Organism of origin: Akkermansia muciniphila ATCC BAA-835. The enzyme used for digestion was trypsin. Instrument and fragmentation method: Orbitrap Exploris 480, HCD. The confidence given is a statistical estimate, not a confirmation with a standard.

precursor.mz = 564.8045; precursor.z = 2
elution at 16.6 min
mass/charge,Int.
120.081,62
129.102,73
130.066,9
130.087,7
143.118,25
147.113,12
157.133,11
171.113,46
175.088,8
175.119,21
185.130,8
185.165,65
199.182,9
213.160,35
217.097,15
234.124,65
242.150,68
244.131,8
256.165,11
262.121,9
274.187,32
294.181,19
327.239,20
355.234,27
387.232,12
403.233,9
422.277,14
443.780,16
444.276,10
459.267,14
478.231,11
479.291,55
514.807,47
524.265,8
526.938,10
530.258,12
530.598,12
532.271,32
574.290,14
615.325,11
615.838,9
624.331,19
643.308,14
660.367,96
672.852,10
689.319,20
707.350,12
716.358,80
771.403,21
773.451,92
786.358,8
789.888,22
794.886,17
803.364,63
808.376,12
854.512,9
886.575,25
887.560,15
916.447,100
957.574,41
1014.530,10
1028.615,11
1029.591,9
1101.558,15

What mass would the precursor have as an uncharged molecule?
1127.594 Da = 2 × (m/z − 1.00728).

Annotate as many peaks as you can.
  175.12 y1 +R
  274.19 y2 +V
  459.27 y4 +NA
  574.29 y5 +D
  689.32 y6 +D
  803.36 y7 +N
  916.45 y8 +L
  213.16 b2 +VI
  422.28 b4-H2O
  185.17 a2

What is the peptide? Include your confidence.
VILNDDNAVR
Confidence in the match: secure
Probably co-isolated: VAALIKEEVR [z=2] - b2 171.11, b3 242.15, b4 355.23, y4 532.27, y5 660.37, y6 773.45, y8 957.57, y9 1028.62